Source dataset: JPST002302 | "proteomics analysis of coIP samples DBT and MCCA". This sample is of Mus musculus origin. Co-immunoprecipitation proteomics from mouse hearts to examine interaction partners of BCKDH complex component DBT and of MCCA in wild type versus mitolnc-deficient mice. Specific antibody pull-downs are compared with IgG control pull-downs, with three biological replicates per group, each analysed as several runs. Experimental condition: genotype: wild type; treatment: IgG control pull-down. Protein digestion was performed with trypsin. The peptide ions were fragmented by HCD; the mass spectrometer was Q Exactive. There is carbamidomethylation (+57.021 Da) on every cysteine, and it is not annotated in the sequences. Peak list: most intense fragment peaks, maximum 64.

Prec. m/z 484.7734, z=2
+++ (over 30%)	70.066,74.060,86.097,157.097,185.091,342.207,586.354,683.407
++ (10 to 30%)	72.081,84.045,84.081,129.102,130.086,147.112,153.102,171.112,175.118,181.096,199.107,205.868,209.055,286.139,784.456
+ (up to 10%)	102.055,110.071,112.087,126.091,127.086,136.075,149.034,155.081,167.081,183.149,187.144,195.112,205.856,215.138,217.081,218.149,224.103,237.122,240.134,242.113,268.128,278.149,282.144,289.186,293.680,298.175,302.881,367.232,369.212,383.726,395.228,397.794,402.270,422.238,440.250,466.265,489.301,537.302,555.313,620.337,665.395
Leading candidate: SPTPPSIAAK
Chance of being right: 99%
Modifications: none
Share of listed intensity explained: 79%
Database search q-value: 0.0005
From protein: Titin (Ttn, A2ASS6)
Location: 264-273
Precursor neutral mass: 967.532 Da
Explained peaks: [(70.066, "imm(P)"), (74.060, "imm(T)"), (84.081, "imm(K-NH3)"), (86.097, "imm(L/I)"), (129.102, "y1-H2O+"), (130.086, "y1-NH3+"), (147.112, "y1+"), (157.097, "a2+"), (167.081, "b2-H2O+"), (171.112, "int(PT-CO)"), (181.096, "int(PT-H2O)"), (185.091, "b2+"), (195.112, "int(PP)"), (199.107, "int(PT)"), (218.149, "y2+"), (268.128, "b3-H2O+"), (282.144, "int(PPS)"), (286.139, "b3+"), (289.186, "y3+"), (293.680, "y6++"), (298.175, "int(PSI)"), (342.207, "y7++"), (369.212, "int(PSIA)"), (383.726, "y8-H2O++"), (395.228, "int(PPSI)"), (402.270, "y4+"), (440.250, "int(PSIAA)"), (466.265, "int(PPSIA)"), (489.301, "y5+"), (537.302, "int(PPSIAA)"), (586.354, "y6+"), (665.395, "y7-H2O+"), (683.407, "y7+"), (784.456, "y8+")]